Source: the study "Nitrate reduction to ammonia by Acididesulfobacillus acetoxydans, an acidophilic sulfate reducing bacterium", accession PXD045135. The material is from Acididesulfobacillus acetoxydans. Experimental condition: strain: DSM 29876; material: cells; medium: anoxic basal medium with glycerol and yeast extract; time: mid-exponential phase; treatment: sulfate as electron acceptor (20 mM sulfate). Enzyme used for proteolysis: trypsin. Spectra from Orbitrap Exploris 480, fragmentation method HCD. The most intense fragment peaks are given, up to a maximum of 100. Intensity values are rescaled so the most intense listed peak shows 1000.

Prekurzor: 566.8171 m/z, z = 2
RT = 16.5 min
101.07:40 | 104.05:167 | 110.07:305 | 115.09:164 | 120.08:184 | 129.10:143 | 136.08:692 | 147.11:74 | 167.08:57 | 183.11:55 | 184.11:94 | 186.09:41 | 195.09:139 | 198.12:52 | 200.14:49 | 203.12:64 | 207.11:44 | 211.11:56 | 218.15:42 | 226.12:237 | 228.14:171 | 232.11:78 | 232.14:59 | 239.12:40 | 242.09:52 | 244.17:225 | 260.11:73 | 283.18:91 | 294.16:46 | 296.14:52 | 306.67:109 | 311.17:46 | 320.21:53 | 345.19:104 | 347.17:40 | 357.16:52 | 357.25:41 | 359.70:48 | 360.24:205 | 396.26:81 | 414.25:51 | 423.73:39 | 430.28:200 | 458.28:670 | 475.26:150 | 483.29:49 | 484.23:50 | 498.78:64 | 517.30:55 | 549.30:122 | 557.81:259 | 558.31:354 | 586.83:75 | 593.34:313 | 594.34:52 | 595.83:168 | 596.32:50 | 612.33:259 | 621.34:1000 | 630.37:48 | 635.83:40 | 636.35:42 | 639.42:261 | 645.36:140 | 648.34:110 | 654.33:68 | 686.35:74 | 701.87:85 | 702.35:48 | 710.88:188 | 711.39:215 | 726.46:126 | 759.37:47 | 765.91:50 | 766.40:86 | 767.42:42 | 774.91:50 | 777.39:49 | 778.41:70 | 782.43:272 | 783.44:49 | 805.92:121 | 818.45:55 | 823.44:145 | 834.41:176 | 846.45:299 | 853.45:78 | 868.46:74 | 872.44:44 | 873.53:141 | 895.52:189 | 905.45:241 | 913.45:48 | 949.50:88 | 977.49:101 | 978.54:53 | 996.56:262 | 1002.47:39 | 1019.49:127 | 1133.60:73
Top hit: QMFSPGKLPK (prob. 99%)
Chemical formula: C52H85N13O13S | Precursor error: +7.6 ppm | Bonds covered: 6 of 9 | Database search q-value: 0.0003 | Precursor neutral mass: 1131.620 Da | Order not fixed by the main ion series: Q1-M2, P5-K7
Identified fragments:
101.07 a1
104.05 immonium M
120.08 immonium F
129.10 y1-18
147.11 y1
232.11 a2
242.09 b2-18
244.17 y2
260.11 b2
320.21 y6^2
357.25 y3
557.81 p-18^2
558.31 p-17^2
639.42 y6
726.46 y7
872.44 b8-17
873.53 y8
Probable co-eluting peptide: RSTIYPQMVGHTIAVHDGRK/4 at m/z 567.31, with b3 345.19, y3 360.24, b4 458.28, y4 475.26, y5 612.33, b5 621.34, y6 711.39, y7 782.43, b7 846.45, y8 895.52, b8 977.49, y9 996.56